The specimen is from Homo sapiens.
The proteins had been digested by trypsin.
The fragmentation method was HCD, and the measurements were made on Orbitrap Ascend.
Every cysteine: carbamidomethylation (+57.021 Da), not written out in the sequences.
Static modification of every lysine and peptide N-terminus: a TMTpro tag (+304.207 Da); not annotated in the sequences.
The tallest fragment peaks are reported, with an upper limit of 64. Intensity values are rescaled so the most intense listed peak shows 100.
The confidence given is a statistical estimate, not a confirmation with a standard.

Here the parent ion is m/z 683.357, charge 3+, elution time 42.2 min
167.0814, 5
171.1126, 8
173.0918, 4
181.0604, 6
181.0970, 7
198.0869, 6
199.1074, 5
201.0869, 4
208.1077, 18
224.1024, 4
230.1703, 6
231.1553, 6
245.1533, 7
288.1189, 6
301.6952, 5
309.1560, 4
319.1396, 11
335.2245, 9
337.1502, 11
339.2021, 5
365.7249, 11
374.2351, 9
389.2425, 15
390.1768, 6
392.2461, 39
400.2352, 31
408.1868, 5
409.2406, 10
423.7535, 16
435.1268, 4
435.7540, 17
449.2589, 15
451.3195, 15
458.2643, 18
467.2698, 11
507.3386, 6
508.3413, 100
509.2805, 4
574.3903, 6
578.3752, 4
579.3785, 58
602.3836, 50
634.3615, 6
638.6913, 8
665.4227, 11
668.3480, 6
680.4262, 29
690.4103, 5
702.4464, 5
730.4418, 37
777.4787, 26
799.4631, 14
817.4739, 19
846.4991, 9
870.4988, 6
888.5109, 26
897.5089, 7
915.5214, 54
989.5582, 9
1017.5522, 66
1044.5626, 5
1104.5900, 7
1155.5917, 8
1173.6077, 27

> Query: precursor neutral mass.
From (m/z − 1.00728) × 3 we get 2047.049 Da.

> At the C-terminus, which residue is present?
It is lysine (K).

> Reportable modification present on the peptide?
Yes. Modification list: phosphorylation on S9.

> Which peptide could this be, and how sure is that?
SPLQSAESS(+79.97)PTAGK
Confidence: almost certain

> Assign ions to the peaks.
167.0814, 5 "?"
171.1126, 8 "int. PT-CO"
173.0918, 4 "int. TA"
181.0604, 6 "?"
181.0970, 7 "int. PT-H2O"
198.0869, 6 "?"
199.1074, 5 "int. PT"
201.0869, 4 "int. AE"
208.1077, 18 "?"
224.1024, 4 "?"
230.1703, 6 "?"
231.1553, 6 "?"
245.1533, 7 "?"
288.1189, 6 "int. SAE"
301.6952, 5 "?"
309.1560, 4 "?"
319.1396, 11 "?"
335.2245, 9 "?"
337.1502, 11 "?"
339.2021, 5 "int. PLQ"
365.7249, 11 "?"
374.2351, 9 "?"
389.2425, 15 "y5++"
390.1768, 6 "?"
392.2461, 39 "b1"
400.2352, 31 "?"
408.1868, 5 "?"
409.2406, 10 "?"
423.7535, 16 "y6-H3PO4++"
435.1268, 4 "?"
435.7540, 17 "?"
449.2589, 15 "?"
451.3195, 15 "y1"
458.2643, 18 "?"
467.2698, 11 "y7-H3PO4++"
507.3386, 6 "?"
508.3413, 100 "y2"
509.2805, 4 "?"
574.3903, 6 "a3"
578.3752, 4 "?"
579.3785, 58 "y3"
602.3836, 50 "b3"
634.3615, 6 "?"
638.6913, 8 "?"
665.4227, 11 "?"
668.3480, 6 "?"
680.4262, 29 "y4"
690.4103, 5 "?"
702.4464, 5 "a4"
730.4418, 37 "b4"
777.4787, 26 "y5"
799.4631, 14 "b5-H2O"
817.4739, 19 "b5"
846.4991, 9 "y6-H3PO4"
870.4988, 6 "b6-H2O"
888.5109, 26 "b6"
897.5089, 7 "?"
915.5214, 54 "?"
989.5582, 9 "a7"
1017.5522, 66 "b7"
1044.5626, 5 "?"
1104.5900, 7 "b8"
1155.5917, 8 "?"
1173.6077, 27 "b9-H3PO4"